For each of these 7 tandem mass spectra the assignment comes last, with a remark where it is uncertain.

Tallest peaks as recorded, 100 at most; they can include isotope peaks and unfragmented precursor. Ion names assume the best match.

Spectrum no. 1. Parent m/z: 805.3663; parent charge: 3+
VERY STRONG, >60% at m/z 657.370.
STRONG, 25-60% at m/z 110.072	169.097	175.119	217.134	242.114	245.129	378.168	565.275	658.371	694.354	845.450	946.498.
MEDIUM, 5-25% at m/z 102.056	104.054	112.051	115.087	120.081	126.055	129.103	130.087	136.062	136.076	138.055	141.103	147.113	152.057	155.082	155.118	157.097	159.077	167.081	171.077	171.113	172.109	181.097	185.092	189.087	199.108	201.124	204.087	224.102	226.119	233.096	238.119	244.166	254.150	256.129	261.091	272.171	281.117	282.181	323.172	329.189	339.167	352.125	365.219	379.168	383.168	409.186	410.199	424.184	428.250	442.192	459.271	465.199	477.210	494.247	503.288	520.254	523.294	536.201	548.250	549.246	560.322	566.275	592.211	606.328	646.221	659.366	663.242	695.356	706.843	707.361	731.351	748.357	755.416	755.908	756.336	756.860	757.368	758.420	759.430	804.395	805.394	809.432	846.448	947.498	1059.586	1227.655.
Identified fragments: y1+ (175.119), b2+ (201.124), int SPG-H2O (224.102), int GAP (226.119), int APS-H2O (238.119), int SPG (242.114), a3+ (244.166), b3-H2O+ (254.150), int APS (256.129), int PAL (282.181), y7++ (329.189), int PSPG (339.167), int LAS[+79.9663] (352.125), y5+ (459.271), y6+ (560.322), b6-H2O+ (592.211), y7+ (657.370), y7+ iso1 (658.371), y8+ (758.420), y8+ iso1 (759.430), y9+ (845.450), y9+ iso1 (846.448), y10+ (946.498), y10+ iso1 (947.498), y11+ (1059.586)
Rank 1: SLAS[+79.9663]NGAPSPGS[+79.9663]PALTSTPTGGLGR isolated at M+1
Certainty: unlikely
Competing matches: SLAS[+79.9663]NGAPS[+79.9663]PGSPALTSTPTGGLGR isolated at M+1 (unlikely); S[+79.9663]LASNGAPSPGS[+79.9663]PALTSTPTGGLGR isolated at M+1 (unlikely); S[+79.9663]LASNGAPS[+79.9663]PGSPALTSTPTGGLGR isolated at M+1 (unlikely)

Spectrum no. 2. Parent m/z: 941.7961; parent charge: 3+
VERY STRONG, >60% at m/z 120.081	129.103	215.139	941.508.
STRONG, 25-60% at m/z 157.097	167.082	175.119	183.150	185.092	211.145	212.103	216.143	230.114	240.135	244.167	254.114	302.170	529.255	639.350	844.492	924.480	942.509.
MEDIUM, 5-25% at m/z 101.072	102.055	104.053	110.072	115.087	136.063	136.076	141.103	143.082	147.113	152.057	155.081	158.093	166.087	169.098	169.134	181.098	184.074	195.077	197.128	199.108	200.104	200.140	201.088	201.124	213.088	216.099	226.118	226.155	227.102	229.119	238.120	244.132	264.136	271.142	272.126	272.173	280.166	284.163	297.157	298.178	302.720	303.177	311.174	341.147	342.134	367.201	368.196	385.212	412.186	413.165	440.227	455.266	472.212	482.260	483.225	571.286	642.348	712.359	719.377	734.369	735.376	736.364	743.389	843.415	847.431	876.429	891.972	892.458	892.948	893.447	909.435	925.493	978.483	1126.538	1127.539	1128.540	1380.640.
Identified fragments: y1-H2O+ (129.103), y1+ (147.113), a2+ (183.150), b2+ (211.145), y2-H2O+ (226.155), y2+ (244.167), b3-H2O+ (280.166), b3+ (298.178), y6-H2O++ (311.174), b4-H2O+ (367.201), b4+ (385.212), y4+ (455.266), b5+ (482.260), y6+ (639.350), b15-H3PO4++ (743.389), b17++ (892.458), y9+ (924.480), y11+ (1126.538), y11+ iso1 (1127.539), y11+ iso2 (1128.540)
Rank 1: LPSSPLPAPRS[+79.9663]PN[+0.9840]STISDPSTPSPNPK isolated at M+1
Certainty: likely
Competing matches: LPSSPLPAPRS[+79.9663]PNSTISDPSTPSPNPK isolated at M+2 (unlikely); LPSSPLPAPRSPNST[+79.9663]ISDPSTPSPNPK isolated at M+2 (unlikely)

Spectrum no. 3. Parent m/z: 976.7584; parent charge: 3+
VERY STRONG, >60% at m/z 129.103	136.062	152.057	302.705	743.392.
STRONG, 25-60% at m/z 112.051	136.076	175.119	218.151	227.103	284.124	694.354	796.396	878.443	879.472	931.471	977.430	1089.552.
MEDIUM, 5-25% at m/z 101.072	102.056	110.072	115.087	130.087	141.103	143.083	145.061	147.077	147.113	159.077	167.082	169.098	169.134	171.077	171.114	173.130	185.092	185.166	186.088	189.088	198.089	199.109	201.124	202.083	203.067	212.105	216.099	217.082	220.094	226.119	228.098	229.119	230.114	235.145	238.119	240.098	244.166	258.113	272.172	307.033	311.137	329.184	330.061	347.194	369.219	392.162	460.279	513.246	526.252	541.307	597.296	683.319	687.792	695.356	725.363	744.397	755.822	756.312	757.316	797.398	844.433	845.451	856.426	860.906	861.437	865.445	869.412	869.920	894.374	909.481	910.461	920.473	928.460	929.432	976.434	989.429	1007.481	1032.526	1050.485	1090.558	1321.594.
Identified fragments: Imm-Q (101.072), Imm-E (102.056), y1-H2O+ (129.103), y1-NH3+ (130.087), y1+ (147.113), y2-NH3+ (201.124), y2+ (218.151), y3-H2O+ (329.184), y3+ (347.194), y4+ (460.279), b5-H3PO4+ (513.246), y7+ (743.392), y7+ iso1 (744.397), y8+ (844.433), b8-H3PO4+ (894.374), y9+ (931.471), precursor+++ (976.434), y10+ (1032.526), y11+ (1089.552), y11+ iso1 (1090.558)
Rank 1: T[+79.9663]ASRDTS[+79.9663]ILGSTSGQDTGTSTPADLEAK isolated at M+1
Certainty: unlikely
Competing matches: T[+79.9663]ASRDT[+79.9663]SILGSTSGQDTGTSTPADLEAK isolated at M+1 (unlikely); TAS[+79.9663]RDTS[+79.9663]ILGSTSGQDTGTSTPADLEAK isolated at M+1 (unlikely); TAS[+79.9663]RDT[+79.9663]SILGSTSGQDTGTSTPADLEAK isolated at M+1 (unlikely)

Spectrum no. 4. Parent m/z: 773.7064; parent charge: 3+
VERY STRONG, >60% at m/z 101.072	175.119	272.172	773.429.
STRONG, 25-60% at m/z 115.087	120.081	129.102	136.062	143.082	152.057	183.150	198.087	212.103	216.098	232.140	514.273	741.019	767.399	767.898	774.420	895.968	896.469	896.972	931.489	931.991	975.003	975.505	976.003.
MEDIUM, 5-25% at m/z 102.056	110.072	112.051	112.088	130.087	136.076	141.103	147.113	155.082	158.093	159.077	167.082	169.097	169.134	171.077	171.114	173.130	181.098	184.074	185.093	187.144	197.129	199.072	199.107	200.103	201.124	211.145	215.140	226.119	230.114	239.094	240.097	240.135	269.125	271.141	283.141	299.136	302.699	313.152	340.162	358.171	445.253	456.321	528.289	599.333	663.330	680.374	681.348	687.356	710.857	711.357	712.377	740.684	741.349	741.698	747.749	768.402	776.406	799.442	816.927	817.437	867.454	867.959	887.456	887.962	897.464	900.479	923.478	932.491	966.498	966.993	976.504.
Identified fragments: Imm-Q (101.072), Imm-H (110.072), Imm-R-NH3 (112.088), a2+ (115.087), b2+ (143.082), y1-NH3+ (158.093), y1+ (175.119), int SAG-H2O (198.087), int AGT-H2O (212.103), int SAG (216.098), int AGT (230.114), y2+ (232.140), b3+ (271.141), int NSP (299.136), b4-H2O+ (340.162), b4+ (358.171), y4+ (445.253), y5-H3PO4+ (514.273), y13-H3PO4++ (710.857), y13-H3PO4++ iso1 (711.357), y14-H3PO4++ (767.399), y14-H3PO4++ iso1 (767.898), y14-H3PO4++ iso2 (768.402), y15-H3PO4++ (816.927), y16-H3PO4++ (867.454), y16-H3PO4++ iso1 (867.959), y17-H3PO4++ (895.968), y17-H3PO4++ iso1 (896.469), y17-H3PO4++ iso2 (896.972), y18-H3PO4++ (931.489), y18-H3PO4++ iso1 (931.991), y18-H3PO4++ iso2 (932.491), y19-H3PO4++ (975.003), y19-H3PO4++ iso1 (975.505), y19-H3PO4++ iso2 (976.003), y19-H3PO4++ iso3 (976.504)
Rank 1: AAQSAGTVLSNSPIRHDS[+79.9663]VNGR isolated at M+2
Certainty: likely
Competing matches: AAQSAGTVLSNS[+79.9663]PIRHDSVNGR isolated at M+2 (unlikely)

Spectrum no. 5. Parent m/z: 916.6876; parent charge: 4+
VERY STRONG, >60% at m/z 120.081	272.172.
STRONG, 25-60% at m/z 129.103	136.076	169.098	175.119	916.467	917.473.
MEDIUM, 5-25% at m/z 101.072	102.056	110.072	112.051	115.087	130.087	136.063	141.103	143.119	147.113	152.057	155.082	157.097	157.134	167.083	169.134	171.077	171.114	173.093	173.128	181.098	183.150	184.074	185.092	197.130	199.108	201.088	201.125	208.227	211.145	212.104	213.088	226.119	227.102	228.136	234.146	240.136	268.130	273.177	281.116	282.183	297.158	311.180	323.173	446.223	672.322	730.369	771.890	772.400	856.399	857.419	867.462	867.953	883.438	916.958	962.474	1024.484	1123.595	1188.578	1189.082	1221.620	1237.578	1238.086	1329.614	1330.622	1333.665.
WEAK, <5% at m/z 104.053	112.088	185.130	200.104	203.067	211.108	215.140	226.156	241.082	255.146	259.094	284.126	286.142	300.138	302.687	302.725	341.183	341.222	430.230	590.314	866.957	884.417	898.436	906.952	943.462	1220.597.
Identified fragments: Imm-E (102.056), Imm-R-NH3 (112.088), y1-H2O+ (129.103), y1-NH3+ (130.087), y1+ (147.113), y2+ (234.146), b3-H3PO4+ (311.180), y4+ (446.223), y6+ (672.322), b13++ (730.369), b14-H2O++ (771.890), y8+ (856.399), b10+ (1220.597), y13+ (1329.614), y13+ iso1 (1330.622)
Rank 1: RAT[+79.9663]NKVEVEIPAATIEESDSIPSTTSPSPEPDSK isolated at M+1
Certainty: likely
Competing matches: none in contention

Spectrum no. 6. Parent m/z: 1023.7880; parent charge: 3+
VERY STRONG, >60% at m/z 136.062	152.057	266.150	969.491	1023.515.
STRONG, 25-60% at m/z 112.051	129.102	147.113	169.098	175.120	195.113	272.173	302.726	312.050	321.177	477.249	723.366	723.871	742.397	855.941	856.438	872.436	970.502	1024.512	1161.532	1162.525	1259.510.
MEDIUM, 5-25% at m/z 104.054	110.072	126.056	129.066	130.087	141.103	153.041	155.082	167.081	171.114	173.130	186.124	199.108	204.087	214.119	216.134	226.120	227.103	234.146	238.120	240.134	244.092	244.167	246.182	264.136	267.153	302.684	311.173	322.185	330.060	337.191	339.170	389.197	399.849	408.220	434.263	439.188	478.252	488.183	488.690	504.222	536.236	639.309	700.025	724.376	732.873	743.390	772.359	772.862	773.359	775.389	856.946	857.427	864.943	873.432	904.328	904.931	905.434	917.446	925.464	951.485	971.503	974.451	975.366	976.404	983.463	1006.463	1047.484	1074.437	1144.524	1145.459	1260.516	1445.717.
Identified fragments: y1-H2O+ (129.102), y1-NH3+ (130.087), y1+ (147.113), int AAA (214.119), y2-H2O+ (216.134), y2+ (234.146), int PAA (240.134), b3++ (244.092), int PPA (266.150), int PPA iso1 (267.153), int PAAA (311.173), y3+ (321.177), int APPA (337.191), b3-H3PO4+ (389.197), y4+ (434.263), b8-H3PO4++ (439.188), b8++ (488.183), b4-H3PO4+ (504.222), int PPPED (536.236), y15-H3PO4++ (723.366), y15-H3PO4++ iso1 (723.871), y15-H3PO4++ iso2 (724.376), y15++ (772.359), y15++ iso1 (772.862), y15++ iso2 (773.359), y7+ (775.389), y18-H3PO4++ (855.941), y18-H3PO4++ iso1 (856.438), y18-H3PO4++ iso2 (856.946), y8+ (872.436), y8+ iso1 (873.432), b7+ (904.328), y18++ (904.931), y18++ iso1 (905.434), b19-H3PO4++ (917.446), y9-H2O+ (951.485), y9+ (969.491), y9+ iso1 (970.502), y9+ iso2 (971.503), b8+ (975.366), b10-H3PO4+ (1047.484), b9+ (1074.437), b10+ (1145.459), b11-H3PO4+ (1161.532), b11+ (1259.510), b11+ iso1 (1260.516), y15-H3PO4+ (1445.717)
Rank 1: RYS[+79.9663]DSTNAVANPPAPPAAAS[+79.9663]PPPEDISSK isolated at M+2
Certainty: probable
Competing matches: none in contention

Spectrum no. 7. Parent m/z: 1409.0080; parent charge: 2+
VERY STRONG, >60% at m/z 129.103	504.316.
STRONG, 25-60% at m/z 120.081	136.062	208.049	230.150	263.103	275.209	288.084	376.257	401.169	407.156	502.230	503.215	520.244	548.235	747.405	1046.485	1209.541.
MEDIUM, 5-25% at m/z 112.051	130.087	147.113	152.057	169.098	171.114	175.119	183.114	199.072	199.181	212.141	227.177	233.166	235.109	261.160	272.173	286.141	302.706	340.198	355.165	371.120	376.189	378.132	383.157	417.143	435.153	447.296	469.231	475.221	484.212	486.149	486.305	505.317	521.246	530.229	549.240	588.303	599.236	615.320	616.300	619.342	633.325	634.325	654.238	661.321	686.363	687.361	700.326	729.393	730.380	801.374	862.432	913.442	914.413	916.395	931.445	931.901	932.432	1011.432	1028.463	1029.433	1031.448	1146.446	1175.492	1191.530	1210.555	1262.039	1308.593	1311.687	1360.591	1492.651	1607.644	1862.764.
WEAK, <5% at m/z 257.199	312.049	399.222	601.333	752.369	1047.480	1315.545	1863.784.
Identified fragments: Imm-F (120.081), y1-H2O+ (129.103), y1-NH3+ (130.087), y1+ (147.113), b2+ (171.114), int TK-H2O (212.141), int TK (230.150), int FL-CO (233.166), int DF-CO (235.109), y2-H2O+ (257.199), int FL (261.160), int DF (263.103), y2+ (275.209), b3+ (286.141), int GDD (288.084), int DFL (376.189), y3+ (376.257), int DDF (378.132), b4-H2O+ (383.157), b4+ (401.169), int GDDF (435.153), y4+ (447.296), y5-H2O+ (486.305), y5+ (504.316), y5+ iso1 (505.317), a5+ (520.244), a5+ iso1 (521.246), b5-H2O+ (530.229), b5+ (548.235), b5+ iso1 (549.240), y6-H2O+ (601.333), y6+ (619.342), a6+ (633.325), a6+ iso1 (634.325), b6+ (661.321), b7-H2O+ (700.326), y7-H2O+ (729.393), y7-NH3+ (730.380), y7+ (747.405), b8-H3PO4+ (801.374), y8+ (862.432), b9-H3PO4+ (916.395), y9-H3PO4+ (931.445), y9-H2O+ (1011.432), y9+ (1029.433), b10-H3PO4+ (1031.448), y10-H3PO4+ (1046.485), y10-H3PO4+ iso1 (1047.480), y11-H3PO4+ (1209.541), y11-H3PO4+ iso1 (1210.555)
Rank 1: LGDDFLGT[+79.9663]DDDS[+79.9663]VYDS[+79.9663]DQDGATKK
Certainty: probable
Competing matches: none in contention

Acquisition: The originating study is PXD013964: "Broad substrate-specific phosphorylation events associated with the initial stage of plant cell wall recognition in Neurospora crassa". Species sampled: Neurospora crassa. Proteolysis was carried out with trypsin. What were the spectra measured on? Q Exactive.